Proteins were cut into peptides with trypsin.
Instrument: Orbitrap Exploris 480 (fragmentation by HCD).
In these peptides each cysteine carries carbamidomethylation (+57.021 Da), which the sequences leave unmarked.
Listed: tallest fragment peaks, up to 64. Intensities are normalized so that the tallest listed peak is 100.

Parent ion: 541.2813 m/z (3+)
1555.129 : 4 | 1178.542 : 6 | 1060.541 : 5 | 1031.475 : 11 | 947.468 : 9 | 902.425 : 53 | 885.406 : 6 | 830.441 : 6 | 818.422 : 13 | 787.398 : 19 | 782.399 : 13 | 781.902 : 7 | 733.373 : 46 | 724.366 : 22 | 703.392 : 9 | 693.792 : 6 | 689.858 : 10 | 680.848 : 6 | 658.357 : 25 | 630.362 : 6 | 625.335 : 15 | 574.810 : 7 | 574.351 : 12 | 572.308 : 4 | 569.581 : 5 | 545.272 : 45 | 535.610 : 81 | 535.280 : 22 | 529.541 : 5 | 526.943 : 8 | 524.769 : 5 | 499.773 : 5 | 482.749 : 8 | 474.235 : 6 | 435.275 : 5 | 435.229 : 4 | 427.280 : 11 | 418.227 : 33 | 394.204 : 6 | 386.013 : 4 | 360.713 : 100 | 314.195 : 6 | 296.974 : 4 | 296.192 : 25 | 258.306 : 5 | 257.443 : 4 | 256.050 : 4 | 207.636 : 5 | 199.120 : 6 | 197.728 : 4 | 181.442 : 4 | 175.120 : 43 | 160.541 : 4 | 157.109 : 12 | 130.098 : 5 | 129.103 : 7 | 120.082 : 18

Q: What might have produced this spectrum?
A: RSETALEDEFIRR
Confidence: 0.99

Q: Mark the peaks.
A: imm(F) at 120.08; y1-H2O at 157.11; y1 at 175.12; y4²⁺ at 296.19; y2-NH3 at 314.20; y5²⁺ at 360.71; b7²⁺ at 394.20; y6²⁺ at 418.23; y3-NH3 at 427.28; b4 at 474.24; y7²⁺ at 482.75; precursor-H2O³⁺ at 535.28; precursor-NH3³⁺ at 535.61; b5 at 545.27; y4-NH3 at 574.35; y9²⁺ at 574.81; y10²⁺ at 625.34; a6 at 630.36; b6 at 658.36; y11-H2O²⁺ at 680.85; y11²⁺ at 689.86; y5-NH3 at 703.39; b12²⁺ at 724.37; y12²⁺ at 733.37; b7 at 787.40; y6-NH3 at 818.42; b8-NH3 at 885.41; b8 at 902.43; y7-NH3 at 947.47; b9 at 1031.48; y8-NH3 at 1060.54; b10 at 1178.54